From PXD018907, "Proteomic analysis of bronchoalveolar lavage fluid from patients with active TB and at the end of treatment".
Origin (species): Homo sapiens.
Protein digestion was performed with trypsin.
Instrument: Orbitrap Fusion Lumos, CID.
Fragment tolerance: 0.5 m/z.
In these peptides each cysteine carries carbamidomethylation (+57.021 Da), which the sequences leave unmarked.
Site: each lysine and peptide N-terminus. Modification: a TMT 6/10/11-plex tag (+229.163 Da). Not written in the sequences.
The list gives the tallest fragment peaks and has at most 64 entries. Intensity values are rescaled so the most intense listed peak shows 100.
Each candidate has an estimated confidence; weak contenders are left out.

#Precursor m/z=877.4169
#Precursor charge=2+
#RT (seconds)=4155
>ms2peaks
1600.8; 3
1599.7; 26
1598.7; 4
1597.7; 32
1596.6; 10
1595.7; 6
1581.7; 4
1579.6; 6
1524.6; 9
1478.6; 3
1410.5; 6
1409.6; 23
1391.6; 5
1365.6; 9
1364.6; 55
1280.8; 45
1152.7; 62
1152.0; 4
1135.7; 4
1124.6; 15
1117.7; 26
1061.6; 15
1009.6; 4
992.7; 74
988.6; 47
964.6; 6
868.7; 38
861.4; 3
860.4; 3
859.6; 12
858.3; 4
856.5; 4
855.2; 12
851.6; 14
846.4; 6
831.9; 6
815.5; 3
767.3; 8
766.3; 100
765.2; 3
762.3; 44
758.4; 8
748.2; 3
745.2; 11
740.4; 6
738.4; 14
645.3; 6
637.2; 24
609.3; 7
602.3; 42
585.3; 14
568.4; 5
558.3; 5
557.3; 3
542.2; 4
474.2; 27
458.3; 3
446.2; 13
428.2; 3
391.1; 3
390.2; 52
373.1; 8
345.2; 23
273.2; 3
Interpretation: DEYELLCPDNTR - very high
Modified residues: only the fixed ones; Formula: C71[13C]4H117N18[15N]O27S; Calculated mass: 1752.8192 Da; Explained intensity: 76%; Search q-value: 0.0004; Protein: Lactotransferrin (LTF, P02788); Location: 244-255; Species: Homo sapiens; Residues whose order the peaks leave open: P8-D9
Peak identities: 766.3 b4 | 992.7 b6 | 1152.7 b7 | 1364.6 b9 | 390.2 y3 | 988.6 y8 | 1280.8 y10 | 762.3 y6 | 602.3 y5 | 868.7 p-H2O(2+) | 474.2 b2 | 637.2 b3 | 345.2 b1 | 1409.6 y11 | 1124.6 a7 | 585.3 y5-NH3 | 851.6 a5 | 738.4 a4 | 446.2 a2 | 745.2 y6-NH3 | 1365.6 b9 iso1 | 373.1 y3-NH3 | 767.3 b4 iso1 | 609.3 a3 | 1410.5 y11 iso1 | 1579.6 b11 | 1391.6 y11-H2O | 861.4 b5-H2O | 1478.6 b10 | 391.1 y3 iso1